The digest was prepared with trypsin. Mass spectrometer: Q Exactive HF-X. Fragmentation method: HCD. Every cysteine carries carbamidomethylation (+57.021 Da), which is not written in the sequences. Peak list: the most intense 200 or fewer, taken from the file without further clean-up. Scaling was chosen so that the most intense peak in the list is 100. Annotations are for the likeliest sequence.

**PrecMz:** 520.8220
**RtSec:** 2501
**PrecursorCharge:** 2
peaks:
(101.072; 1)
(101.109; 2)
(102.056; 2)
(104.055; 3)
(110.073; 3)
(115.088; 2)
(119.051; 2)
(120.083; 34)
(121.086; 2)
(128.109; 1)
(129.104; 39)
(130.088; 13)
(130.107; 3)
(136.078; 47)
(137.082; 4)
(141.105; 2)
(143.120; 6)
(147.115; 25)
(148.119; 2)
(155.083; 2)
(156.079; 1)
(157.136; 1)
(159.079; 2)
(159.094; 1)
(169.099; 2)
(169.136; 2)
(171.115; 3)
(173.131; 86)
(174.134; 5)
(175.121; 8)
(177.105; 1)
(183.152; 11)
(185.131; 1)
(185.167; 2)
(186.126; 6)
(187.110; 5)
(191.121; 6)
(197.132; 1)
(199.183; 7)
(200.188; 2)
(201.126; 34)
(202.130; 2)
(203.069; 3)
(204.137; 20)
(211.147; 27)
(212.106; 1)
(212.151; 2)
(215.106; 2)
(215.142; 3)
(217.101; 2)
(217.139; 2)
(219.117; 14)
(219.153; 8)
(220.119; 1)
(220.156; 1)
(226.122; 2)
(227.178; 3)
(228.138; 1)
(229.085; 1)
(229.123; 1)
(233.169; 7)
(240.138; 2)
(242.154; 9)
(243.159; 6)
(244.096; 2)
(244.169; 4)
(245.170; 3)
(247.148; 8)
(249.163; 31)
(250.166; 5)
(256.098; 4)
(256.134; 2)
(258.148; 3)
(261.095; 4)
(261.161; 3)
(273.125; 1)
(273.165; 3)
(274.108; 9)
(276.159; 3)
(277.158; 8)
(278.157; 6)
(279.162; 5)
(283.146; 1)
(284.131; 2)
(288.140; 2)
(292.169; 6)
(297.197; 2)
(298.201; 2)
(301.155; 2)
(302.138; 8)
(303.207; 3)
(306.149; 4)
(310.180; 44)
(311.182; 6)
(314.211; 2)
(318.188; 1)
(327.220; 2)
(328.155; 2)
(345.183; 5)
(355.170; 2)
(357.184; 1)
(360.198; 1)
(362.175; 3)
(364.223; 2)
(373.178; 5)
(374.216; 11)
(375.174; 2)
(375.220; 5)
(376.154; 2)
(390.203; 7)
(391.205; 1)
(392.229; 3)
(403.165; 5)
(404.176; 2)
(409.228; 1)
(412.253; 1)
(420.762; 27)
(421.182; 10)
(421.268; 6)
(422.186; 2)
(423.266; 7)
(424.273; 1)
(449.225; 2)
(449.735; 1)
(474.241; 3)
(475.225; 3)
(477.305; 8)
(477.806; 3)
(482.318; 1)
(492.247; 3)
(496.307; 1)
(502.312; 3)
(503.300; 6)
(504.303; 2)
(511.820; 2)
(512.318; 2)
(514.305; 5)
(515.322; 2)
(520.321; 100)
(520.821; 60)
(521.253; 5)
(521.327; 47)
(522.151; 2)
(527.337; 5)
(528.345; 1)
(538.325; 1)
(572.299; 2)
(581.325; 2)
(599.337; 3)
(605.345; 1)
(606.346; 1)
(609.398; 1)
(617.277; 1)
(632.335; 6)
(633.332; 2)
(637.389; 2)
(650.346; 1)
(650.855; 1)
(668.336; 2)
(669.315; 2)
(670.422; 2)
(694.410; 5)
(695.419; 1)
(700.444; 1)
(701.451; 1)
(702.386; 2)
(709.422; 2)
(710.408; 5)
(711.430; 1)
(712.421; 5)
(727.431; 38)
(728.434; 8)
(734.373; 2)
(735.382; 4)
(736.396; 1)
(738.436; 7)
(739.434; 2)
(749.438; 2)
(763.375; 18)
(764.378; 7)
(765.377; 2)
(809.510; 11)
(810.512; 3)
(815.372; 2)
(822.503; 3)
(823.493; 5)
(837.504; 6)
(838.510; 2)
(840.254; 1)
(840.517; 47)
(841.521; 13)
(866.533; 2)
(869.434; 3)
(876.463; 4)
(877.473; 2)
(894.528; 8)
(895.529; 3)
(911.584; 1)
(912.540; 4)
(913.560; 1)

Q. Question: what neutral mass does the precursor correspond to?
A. 1039.629 Da, from (m/z − 1.00728) × 2.

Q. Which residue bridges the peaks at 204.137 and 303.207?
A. The gap is 99.070, which matches valine (V), residue mass 99.068.

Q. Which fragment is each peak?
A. 147.115 (y1) | 204.137 (y2) | 303.207 (y3) | 514.305 (y5) | 727.431 (y7) | 364.223 (y7++) | 840.517 (y8) | 420.762 (y8++) | 477.305 (y9++) | 201.126 (b2) | 314.211 (b3) | 527.337 (b5) | 738.436 (b7) | 837.504 (b8) | 894.528 (b9) | 129.104 (y1-H2O) | 130.088 (y1-NH3) | 186.126 (y2-H2O) | 187.110 (y2-NH3) | 710.408 (y7-NH3) | 823.493 (y8-NH3) | 173.131 (a2) | 809.510 (a8) | 866.533 (a9) | 511.820 (parent-H2O++) | 520.821 (parent++) | 327.220 (internal IGR) | 424.273 (internal IGRP) | 101.109 (imm(K)) | 130.107 (y1-H2O isotope) | 148.119 (y1 isotope) | 174.134 (a2 isotope) | 202.130 (b2 isotope) | 477.806 (y9++ isotope) | 512.318 (parent-H2O++ isotope) | 521.327 (parent++ isotope) | 728.434 (y7 isotope) | 739.434 (b7 isotope) | 810.512 (a8 isotope) | 838.510 (b8 isotope) | 841.521 (y8 isotope) | 895.529 (b9 isotope)

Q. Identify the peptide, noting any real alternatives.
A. SLIGRPNVGK (90%); alternatively SIIGRPNVGK (5%)
Leucine and isoleucine cannot be told apart here.

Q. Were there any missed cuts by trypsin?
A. Zero missed sites.

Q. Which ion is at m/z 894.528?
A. The peak at m/z 894.528 is b9: the first 9 residues (SLIGRPNVG), charge 1+.